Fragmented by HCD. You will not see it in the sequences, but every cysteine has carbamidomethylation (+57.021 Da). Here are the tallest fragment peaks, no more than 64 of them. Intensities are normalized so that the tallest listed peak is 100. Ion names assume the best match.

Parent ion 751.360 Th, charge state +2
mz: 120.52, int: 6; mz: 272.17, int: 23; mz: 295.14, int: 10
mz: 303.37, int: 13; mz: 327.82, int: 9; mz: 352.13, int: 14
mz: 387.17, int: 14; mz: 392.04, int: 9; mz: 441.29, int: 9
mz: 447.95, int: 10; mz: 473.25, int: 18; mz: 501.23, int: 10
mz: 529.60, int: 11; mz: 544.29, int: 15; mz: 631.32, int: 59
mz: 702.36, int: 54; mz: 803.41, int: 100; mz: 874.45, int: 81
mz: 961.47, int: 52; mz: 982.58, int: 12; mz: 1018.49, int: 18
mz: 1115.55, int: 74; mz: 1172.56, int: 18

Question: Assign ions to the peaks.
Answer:
- y2 +PR, 272.17
- y4 +SN, 473.25
- y5 +A, 544.29
- y6 +S, 631.32
- y7 +A, 702.36
- y8 +T, 803.41
- y9 +A, 874.45
- y10 +S, 961.47
- y11 +G, 1018.49
- y12 +P, 1115.55
- y13 +G, 1172.56
- b5, 387.17

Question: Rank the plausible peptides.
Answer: SGANGPGSATASASNPR
Certainty: very strong

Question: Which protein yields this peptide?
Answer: CREB-regulated transcription coactivator 2 (CRTC2, Q53ET0), residues 4 to 20.